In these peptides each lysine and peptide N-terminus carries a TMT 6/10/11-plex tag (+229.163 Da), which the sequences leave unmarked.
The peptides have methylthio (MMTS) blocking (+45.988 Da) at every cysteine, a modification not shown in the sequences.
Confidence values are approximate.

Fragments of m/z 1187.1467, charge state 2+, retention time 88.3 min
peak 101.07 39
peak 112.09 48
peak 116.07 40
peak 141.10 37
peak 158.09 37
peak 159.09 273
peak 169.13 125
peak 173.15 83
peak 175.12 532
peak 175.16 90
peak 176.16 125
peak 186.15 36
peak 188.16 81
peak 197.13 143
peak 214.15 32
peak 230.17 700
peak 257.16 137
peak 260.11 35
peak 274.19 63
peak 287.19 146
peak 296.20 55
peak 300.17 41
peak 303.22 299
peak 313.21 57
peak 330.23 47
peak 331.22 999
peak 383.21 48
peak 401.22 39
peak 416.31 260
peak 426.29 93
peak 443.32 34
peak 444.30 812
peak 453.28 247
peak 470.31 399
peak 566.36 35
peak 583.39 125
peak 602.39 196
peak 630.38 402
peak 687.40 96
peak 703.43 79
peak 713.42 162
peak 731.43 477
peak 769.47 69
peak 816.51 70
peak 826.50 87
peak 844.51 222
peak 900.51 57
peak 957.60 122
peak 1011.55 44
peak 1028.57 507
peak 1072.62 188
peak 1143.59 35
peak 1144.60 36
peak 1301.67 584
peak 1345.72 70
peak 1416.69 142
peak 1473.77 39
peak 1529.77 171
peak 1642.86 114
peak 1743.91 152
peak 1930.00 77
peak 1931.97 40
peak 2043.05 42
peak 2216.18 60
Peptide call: TLWTILDGTDQMWLPVVR (0.99)
Modifications: only the fixed ones
Chemical formula: C107[13C]4H174N25[15N]O29S
Explained intensity: 90%
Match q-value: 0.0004
Protein match: Phosphoglycerate mutase (PGAM2, G1U7S4)
Matched peaks:
101.07 imm Q
112.09 imm R-NH3
158.09 y1-NH3
159.09 imm W
169.13 PV-CO internal
175.12 y1
197.13 PV internal
230.17 whole tag
257.16 y2-NH3
260.11 QM internal
274.19 y2
296.20 PVV internal
300.17 LW internal
303.22 a1
331.22 b1
383.21 LWT-H2O internal
401.22 LWT internal
416.31 a2
426.29 b2-H2O
444.30 b2
453.28 y4-NH3
470.31 y4
566.36 y5-NH3
583.39 y5
602.39 a3
630.38 b3
703.43 a4
713.42 b4-H2O
731.43 b4
769.47 y6
816.51 a5
826.50 b5-H2O
844.51 b5
900.51 y7
957.60 b6
1011.55 y8-NH3
1028.57 y8
1072.62 b7
1143.59 y9
1144.60 y9 isotope
1301.67 y11
1345.72 b10
1416.69 y12
1473.77 b11
1529.77 y13
1642.86 y14
1743.91 y15
1930.00 y16

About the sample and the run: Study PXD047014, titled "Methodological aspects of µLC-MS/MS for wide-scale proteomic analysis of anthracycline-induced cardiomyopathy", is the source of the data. Taxon: Oryctolagus cuniculus. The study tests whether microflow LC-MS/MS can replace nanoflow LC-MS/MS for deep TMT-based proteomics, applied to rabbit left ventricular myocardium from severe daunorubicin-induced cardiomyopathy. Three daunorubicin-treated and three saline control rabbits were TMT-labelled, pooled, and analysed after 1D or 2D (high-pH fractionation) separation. Recorded for this sample: strain: New Zealand White; material: left ventricular myocardium; tmt channels: daunorubicin-treated and saline control, 3 animals each. Proteins were cut into peptides with trypsin. Setup: Q Exactive, HCD.